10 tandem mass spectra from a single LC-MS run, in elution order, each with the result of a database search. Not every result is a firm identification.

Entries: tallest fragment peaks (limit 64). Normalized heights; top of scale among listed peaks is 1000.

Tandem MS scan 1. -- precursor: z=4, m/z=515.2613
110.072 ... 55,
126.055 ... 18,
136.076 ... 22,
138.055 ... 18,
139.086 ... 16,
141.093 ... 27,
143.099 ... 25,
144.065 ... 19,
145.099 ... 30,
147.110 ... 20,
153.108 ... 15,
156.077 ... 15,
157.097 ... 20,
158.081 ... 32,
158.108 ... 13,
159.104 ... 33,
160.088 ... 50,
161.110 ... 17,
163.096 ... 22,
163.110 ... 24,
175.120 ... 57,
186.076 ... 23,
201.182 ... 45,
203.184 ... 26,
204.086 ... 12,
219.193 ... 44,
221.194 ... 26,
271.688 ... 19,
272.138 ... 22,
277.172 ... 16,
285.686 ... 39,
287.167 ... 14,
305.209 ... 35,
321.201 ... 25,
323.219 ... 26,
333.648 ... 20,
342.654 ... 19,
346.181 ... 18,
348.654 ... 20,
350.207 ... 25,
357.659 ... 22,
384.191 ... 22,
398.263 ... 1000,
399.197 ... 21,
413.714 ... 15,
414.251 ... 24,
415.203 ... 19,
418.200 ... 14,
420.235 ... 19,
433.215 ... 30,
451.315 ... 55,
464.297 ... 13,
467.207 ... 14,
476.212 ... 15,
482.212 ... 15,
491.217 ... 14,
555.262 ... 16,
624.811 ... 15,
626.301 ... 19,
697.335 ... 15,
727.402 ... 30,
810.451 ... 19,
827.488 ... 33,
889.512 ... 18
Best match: K(itraq8)HEAFESDLAAHQDR (prob. 0.65); else (itraq8)-KHEAFESDLAAHQDR (prob. 0.25)
Explained peaks (top candidate):
110.07 immonium H
175.12 y(1)
272.14 y(2)-H2O
277.17 b(2)-NH3²⁺
285.69 b(2)²⁺
305.21 whole tag
350.21 b(3)²⁺
418.20 y(3)
555.26 y(4)
624.81 b(8)²⁺
626.30 y(5)
697.34 y(6)

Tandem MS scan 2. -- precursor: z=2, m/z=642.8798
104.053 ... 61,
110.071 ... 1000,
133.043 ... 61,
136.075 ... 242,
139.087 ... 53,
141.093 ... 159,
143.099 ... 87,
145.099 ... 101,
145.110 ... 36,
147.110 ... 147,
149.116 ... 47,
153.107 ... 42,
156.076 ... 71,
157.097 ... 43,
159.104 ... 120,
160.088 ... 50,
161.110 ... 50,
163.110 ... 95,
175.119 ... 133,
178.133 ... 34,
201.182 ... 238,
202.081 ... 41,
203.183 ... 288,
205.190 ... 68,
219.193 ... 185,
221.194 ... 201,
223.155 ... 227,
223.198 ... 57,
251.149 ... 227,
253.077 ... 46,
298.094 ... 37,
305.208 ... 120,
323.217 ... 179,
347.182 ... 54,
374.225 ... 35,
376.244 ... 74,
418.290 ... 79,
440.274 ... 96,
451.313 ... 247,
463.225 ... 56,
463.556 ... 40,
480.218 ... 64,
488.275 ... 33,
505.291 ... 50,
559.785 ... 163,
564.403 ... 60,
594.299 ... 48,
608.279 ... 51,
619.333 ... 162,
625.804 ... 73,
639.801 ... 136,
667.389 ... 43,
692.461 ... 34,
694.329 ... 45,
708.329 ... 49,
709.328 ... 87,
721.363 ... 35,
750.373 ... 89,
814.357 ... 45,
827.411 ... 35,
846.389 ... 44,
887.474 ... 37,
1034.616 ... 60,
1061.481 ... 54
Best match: HLNDIQLK(itraq8) (prob. 0.70)
Explained peaks:
110.07 immonium H
223.16 a(2)
251.15 b(2)
347.18 b(3)-H2O
451.31 y(1)
480.22 b(4)
564.40 y(2)
692.46 y(3)
721.36 b(6)
1034.62 y(6)

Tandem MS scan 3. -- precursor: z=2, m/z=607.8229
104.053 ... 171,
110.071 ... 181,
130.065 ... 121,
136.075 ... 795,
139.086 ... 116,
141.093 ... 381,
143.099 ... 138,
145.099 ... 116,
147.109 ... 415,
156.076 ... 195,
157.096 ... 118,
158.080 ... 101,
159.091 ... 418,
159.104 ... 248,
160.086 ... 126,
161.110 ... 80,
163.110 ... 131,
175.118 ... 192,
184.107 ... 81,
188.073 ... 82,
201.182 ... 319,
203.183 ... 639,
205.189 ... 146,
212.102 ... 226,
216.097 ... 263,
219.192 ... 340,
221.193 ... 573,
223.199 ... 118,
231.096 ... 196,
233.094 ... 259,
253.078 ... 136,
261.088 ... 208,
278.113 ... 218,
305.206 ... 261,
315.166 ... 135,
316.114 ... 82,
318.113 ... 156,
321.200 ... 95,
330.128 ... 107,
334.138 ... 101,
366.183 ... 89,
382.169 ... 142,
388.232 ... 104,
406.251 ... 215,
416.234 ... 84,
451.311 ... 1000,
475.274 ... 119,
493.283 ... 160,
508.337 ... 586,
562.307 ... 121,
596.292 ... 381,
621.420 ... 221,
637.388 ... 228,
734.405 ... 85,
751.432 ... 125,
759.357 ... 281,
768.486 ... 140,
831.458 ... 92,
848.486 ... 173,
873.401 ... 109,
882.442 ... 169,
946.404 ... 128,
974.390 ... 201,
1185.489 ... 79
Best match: MEGEFIGK(itraq8) (prob. 0.99)
Explained peaks:
104.05 immonium M
233.09 a(2)
261.09 b(2)
318.11 b(3)
451.31 y(1)
508.34 y(2)
621.42 y(3)
768.49 y(4)

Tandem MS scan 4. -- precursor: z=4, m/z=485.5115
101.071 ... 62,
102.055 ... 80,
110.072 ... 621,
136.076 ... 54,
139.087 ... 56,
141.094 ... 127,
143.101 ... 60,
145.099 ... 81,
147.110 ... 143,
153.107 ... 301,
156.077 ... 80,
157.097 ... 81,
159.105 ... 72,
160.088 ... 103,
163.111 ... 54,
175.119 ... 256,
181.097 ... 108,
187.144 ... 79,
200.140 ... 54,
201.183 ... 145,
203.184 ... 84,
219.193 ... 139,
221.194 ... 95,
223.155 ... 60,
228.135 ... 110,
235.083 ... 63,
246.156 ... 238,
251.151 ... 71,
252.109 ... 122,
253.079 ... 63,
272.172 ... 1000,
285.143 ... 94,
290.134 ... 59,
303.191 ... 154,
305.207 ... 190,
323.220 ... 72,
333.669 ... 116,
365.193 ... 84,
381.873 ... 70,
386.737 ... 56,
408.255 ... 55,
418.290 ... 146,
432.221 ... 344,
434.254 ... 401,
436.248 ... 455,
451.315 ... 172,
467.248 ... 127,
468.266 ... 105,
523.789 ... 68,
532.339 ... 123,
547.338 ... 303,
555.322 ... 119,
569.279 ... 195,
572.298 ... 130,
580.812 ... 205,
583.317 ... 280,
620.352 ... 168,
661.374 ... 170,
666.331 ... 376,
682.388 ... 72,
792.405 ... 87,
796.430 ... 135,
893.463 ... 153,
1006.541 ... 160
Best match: (itraq8)-MFVNHLNLPHGEAR (prob. 0.99)
Explained peaks:
102.06 immonium E
110.07 immonium H
175.12 y(1)
200.14 internal-LN-CO
223.16 internal-HL-CO
228.14 internal-LN
246.16 y(2)
251.15 internal-HL
252.11 internal-NH
285.14 y(5)²⁺
333.67 y(6)²⁺
365.19 internal-NHL
381.87 y(10)³⁺
408.26 a(1)
432.22 y(4)
436.25 b(1)
467.25 b(5)²⁺
523.79 b(6)²⁺
555.32 a(2)
569.28 y(5)
572.30 y(10)²⁺
580.81 b(7)²⁺
583.32 b(2)
666.33 y(6)
682.39 b(3)
796.43 b(4)
893.46 y(8)
1006.54 y(9)

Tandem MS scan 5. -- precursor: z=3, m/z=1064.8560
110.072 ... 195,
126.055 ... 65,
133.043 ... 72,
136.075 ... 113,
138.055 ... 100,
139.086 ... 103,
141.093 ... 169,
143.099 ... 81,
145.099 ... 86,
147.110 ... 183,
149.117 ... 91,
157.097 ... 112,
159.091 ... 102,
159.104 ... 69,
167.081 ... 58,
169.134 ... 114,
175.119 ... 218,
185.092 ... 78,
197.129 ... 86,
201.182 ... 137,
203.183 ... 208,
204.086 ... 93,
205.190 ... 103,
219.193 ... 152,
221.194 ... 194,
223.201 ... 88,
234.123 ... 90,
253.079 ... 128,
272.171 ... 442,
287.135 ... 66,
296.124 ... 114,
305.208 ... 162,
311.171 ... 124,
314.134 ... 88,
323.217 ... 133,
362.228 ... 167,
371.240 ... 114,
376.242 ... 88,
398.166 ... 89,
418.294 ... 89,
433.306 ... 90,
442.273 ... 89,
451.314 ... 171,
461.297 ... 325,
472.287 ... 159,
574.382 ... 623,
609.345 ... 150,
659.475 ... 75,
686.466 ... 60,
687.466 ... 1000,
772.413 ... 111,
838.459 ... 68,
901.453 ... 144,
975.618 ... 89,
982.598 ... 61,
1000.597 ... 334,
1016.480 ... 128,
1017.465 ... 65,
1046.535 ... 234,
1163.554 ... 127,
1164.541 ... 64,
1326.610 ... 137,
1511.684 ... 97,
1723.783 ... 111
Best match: (itraq8)-GVLLPSEPVNC(cam)PDGQYFNEYHTVPR (prob. 0.99)
Explained peaks:
110.07 immonium H
133.04 immonium C(cam)
136.08 immonium Y
157.10 internal-PS-CO
167.08 internal-PS-H2O
169.13 internal-PV-CO
175.12 y(1)
185.09 internal-PS
197.13 internal-PV
272.17 y(2)
296.12 internal-PSE-H2O
311.17 internal-PVN
314.13 internal-PSE
362.23 b(1)
371.24 y(3)
398.17 internal-PDGQ
433.31 a(2)
461.30 b(2)
472.29 y(4)
574.38 b(3)
609.35 y(5)
659.48 a(4)
687.47 b(4)
772.41 y(6)
901.45 y(7)
982.60 b(7)-H2O
1000.60 b(7)

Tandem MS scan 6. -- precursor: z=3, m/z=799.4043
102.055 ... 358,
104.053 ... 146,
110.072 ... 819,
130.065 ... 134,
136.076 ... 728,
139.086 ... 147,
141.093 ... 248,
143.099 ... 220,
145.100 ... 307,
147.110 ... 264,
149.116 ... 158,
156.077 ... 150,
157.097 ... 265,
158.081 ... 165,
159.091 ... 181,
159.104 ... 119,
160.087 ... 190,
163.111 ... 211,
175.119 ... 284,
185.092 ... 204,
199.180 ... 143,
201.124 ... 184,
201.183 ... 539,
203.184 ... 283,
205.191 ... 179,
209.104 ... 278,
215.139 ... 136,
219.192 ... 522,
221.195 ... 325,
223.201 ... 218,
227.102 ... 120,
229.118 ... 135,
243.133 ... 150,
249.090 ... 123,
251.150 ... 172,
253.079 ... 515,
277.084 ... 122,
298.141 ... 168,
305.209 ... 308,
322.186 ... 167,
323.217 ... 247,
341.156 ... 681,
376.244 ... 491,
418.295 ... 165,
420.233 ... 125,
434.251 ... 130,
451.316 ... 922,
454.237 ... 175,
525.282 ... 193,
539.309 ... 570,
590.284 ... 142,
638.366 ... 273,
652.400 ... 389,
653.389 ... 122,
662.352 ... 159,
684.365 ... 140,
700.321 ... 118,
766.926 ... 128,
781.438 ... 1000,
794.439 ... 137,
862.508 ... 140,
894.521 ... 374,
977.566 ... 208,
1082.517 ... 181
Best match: (itraq8)-AYIEITTM(ox)EDDGVLAIHAN (prob. 0.99)
Explained peaks:
102.06 immonium E
104.05 immonium M
110.07 immonium H
136.08 immonium Y
322.19 internal-AIH
341.16 y(3)
376.24 b(1)
454.24 y(4)
525.28 y(5)
539.31 b(2)
638.37 y(6)
652.40 b(3)
781.44 b(4)
794.44 y(8)
894.52 b(5)
977.57 b(6)-H2O

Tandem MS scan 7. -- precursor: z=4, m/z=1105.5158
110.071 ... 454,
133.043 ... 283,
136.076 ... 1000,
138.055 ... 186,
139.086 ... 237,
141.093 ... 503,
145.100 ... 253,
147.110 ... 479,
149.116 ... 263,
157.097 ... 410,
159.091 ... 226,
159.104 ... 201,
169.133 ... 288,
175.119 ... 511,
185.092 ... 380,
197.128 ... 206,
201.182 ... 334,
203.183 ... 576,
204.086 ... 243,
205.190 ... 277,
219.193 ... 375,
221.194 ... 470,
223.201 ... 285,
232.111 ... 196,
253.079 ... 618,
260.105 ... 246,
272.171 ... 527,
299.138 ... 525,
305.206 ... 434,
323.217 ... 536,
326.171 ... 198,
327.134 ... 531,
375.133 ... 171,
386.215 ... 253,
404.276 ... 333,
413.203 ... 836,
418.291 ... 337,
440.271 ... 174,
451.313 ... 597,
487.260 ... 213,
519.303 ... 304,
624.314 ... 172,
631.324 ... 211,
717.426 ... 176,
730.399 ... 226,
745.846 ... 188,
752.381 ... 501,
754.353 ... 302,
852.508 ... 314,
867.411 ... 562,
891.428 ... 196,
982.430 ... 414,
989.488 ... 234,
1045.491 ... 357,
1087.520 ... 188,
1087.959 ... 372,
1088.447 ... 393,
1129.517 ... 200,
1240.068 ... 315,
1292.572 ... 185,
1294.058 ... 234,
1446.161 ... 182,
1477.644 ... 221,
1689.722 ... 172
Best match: (itraq8)-YYVC(cam)VDTSGTGVLLPSIDPVEC(cam)PDGQYFN(deam)DQHTNPR (prob. 0.90)
Explained peaks:
110.07 immonium H
133.04 immonium C(cam)
136.08 immonium Y
175.12 y(1)
272.17 y(2)
326.17 internal-IDP
375.13 internal-C(cam)VD
386.22 y(3)
413.20 internal-PSID
487.26 y(4)
624.31 y(5)
730.40 b(3)
752.38 y(6)
867.41 y(7)
982.43 y(8)
989.49 b(5)
1087.96 y(18)²⁺
1129.52 y(9)
1292.57 y(10)
1294.06 y(22)²⁺
1477.64 y(12)
1689.72 y(14)

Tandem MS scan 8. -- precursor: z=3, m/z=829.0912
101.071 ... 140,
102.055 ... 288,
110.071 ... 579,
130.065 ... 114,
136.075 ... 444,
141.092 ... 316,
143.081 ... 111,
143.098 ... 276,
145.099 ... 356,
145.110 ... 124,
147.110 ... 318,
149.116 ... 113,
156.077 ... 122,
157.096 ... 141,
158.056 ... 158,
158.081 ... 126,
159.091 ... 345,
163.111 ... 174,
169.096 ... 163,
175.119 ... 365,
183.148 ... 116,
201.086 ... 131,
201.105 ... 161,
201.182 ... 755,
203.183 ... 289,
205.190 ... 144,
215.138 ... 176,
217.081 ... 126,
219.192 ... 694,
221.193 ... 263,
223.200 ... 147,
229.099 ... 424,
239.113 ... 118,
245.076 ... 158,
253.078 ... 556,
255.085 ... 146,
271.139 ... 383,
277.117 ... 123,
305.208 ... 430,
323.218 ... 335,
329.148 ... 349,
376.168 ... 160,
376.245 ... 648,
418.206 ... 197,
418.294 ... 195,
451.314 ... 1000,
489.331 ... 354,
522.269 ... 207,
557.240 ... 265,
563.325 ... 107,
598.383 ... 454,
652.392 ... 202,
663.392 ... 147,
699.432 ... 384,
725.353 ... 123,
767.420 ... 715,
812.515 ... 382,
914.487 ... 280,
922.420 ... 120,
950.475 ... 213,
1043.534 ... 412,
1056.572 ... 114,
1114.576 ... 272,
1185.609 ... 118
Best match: (itraq8)-ALYDFEAAEDN(deam)ELTFK(itraq8) (prob. 0.80); else (itraq8)-ALYDFEAAEDNELTFK(itraq8) via the M+1 peak (prob. 0.10)
Explained peaks (top candidate):
102.06 immonium E
136.08 immonium Y
376.25 b(1)
451.31 y(1)
489.33 b(2)
598.38 y(2)
652.39 b(3)
699.43 y(3)
767.42 b(4)
812.52 y(4)
914.49 b(5)
1043.53 b(6)
1056.57 y(6)
1114.58 b(7)
1185.61 b(8)

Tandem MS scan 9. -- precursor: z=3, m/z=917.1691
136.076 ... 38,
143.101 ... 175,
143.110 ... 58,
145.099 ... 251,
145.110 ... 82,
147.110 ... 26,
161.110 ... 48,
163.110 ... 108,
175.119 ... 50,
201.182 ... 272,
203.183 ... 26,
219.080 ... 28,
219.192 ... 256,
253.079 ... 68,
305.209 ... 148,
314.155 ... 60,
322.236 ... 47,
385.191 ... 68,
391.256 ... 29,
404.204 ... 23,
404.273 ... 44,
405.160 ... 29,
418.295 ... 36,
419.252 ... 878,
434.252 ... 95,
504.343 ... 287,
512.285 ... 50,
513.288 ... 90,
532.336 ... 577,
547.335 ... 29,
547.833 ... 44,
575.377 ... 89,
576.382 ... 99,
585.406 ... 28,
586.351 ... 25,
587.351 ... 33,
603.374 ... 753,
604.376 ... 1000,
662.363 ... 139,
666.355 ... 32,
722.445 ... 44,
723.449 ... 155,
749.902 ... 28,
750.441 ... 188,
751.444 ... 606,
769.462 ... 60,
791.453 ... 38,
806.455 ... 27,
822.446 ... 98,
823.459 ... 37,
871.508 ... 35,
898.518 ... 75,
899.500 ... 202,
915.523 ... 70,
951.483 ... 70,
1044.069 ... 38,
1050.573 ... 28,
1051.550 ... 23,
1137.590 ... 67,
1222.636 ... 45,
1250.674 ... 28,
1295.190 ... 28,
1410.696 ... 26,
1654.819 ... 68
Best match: (itraq8)-ELDK(itraq8)PFC(cam)LSVEGVYSIAGR via the M+1 peak (prob. 0.90)
Explained peaks:
136.08 immonium Y
175.12 y(1)
305.21 whole tag
434.25 b(1)
547.34 b(2)
547.83 b(4)²⁺
587.35 b(5)-H2O²⁺
662.36 b(3)
666.36 y(6)
749.90 b(7)²⁺
806.46 b(8)²⁺
822.45 y(8)
899.50 b(10)²⁺
951.48 y(9)
1044.07 y(16)²⁺
1050.57 y(10)
1137.59 y(11)
1250.67 y(12)
1410.70 y(13)
1654.82 y(15)

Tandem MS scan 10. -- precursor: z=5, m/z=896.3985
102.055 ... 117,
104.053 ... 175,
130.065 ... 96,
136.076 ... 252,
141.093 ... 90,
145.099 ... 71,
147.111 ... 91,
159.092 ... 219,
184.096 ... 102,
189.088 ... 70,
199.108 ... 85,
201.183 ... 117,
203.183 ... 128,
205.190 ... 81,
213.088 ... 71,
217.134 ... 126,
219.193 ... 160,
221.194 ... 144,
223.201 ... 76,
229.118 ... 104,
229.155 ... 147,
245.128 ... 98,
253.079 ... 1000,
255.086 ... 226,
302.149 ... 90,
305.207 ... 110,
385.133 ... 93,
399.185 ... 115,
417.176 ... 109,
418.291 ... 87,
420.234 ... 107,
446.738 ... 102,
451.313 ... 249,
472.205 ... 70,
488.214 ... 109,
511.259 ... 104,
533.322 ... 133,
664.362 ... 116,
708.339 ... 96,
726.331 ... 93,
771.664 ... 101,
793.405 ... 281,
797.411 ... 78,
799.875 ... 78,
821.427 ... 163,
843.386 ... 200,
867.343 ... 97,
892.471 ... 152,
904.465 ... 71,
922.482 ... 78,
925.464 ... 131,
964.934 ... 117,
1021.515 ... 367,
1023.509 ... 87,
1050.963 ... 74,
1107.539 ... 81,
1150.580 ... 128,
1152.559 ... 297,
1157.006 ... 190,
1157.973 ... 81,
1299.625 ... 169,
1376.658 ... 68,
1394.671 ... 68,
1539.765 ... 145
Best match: (itraq8)-DIMEVEMFPFGNASYEPDGDGWSFTC(cam)QHGAGEC(cam)K(itraq8) via the M+1 peak (prob. 0.65); else (itraq8)-DIMEVEMFPFGN(deam)ASYEPDGDGWSFTC(cam)QHGAGEC(cam)K(itraq8) (prob. 0.30)
Explained peaks (top candidate):
102.06 immonium E
104.05 immonium M
136.08 immonium Y
159.09 immonium W
213.09 internal-PD
217.13 internal-FP-CO
229.12 internal-EV
245.13 internal-FP
302.15 internal-PFG
385.13 internal-PDGD
420.23 b(1)
451.31 y(1)
533.32 b(2)
664.36 b(3)
726.33 y(10)²⁺
771.66 y(18)³⁺
793.41 b(4)
797.41 y(4)
799.88 y(11)²⁺
843.39 y(12)²⁺
892.47 b(5)
925.46 y(6)
964.93 y(14)²⁺
1021.52 b(6)
1050.96 y(16)²⁺
1152.56 b(7)
1157.01 y(18)²⁺
1299.63 b(8)

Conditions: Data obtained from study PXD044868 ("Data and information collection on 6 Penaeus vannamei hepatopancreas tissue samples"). Sample: Penaeus vannamei. Conditions of this sample: material: hepatopancreas; treatment: white spot syndrome virus infection; time: 12 h post infection. Cleavage enzyme: trypsin. MS used: Q Exactive HF.